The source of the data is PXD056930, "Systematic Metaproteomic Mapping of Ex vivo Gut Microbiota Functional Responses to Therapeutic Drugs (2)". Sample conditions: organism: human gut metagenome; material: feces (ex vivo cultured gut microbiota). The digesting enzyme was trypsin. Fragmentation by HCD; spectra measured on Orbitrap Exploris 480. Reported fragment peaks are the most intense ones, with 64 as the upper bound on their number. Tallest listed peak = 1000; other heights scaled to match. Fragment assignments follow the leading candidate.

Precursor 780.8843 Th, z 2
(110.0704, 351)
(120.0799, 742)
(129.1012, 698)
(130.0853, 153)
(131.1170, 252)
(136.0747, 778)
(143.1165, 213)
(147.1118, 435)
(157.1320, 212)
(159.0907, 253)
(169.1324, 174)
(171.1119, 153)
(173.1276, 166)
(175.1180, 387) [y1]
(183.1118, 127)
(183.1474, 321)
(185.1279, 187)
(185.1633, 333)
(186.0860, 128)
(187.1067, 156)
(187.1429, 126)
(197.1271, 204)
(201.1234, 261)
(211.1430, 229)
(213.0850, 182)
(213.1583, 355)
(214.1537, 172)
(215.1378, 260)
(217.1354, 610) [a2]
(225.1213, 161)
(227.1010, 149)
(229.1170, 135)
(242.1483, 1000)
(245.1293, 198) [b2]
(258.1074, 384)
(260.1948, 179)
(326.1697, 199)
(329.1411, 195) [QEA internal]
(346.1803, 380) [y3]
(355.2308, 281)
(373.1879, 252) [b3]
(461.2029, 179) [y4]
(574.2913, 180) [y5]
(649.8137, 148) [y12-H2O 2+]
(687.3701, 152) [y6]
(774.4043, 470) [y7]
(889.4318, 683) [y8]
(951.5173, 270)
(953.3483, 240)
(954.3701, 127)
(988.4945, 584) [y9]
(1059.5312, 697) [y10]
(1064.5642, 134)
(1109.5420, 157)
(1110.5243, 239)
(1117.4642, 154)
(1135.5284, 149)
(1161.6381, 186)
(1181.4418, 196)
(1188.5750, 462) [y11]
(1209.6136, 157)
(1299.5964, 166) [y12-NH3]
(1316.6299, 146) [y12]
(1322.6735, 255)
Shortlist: {"MLQEAVDSLLDNGR": "tentative", "MLQEAVDSLIDNGR": "tentative"}